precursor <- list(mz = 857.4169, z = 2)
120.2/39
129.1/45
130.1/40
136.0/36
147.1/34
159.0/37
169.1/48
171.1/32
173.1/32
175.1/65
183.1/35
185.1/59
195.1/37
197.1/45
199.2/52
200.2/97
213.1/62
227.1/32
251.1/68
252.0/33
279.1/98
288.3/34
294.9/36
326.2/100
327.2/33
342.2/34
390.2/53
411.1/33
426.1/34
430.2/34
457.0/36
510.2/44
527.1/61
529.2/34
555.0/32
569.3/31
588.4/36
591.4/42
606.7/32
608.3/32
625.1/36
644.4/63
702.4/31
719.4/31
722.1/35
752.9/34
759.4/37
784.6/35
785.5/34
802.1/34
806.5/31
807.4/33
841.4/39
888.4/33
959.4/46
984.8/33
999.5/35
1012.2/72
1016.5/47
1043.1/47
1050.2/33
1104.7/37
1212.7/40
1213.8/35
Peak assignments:
m/z 120.2: Imm-F
m/z 175.1: y1
m/z 251.1: a2
m/z 279.1: b2
m/z 288.3: y2
m/z 426.1: b3
m/z 430.2: y4
m/z 959.4: y9
m/z 1016.5: y10
Possible sequences: {"MFFANSGSEAIEAALR": 0.90}
PTMs: none | Precursor mass error: +0.0 ppm | Intensity explained: 17% | Backbone bonds with an ion: 7 of 15 | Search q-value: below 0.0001 | From protein: (S)-3-amino-2-methylpropionate transaminase (MSMEI_2427, I7FBL3) | Location: 93-108 | Species: Mycolicibacterium smegmatis | Observed mass: 1712.819 Da

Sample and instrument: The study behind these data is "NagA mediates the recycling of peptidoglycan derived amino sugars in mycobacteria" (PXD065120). This one is from Mycolicibacterium smegmatis. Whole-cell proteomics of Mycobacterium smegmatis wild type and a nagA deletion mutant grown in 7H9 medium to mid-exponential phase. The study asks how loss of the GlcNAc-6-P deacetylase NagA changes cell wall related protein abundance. Recorded for this sample: material: whole cells; medium: Middlebrook 7H9; time: mid-exponential phase (OD600 0.8); genotype: nagA deletion mutant. The peptides result from digestion with trypsin. Acquisition was done on Orbitrap Fusion. Fragment tolerance: 0.5 m/z.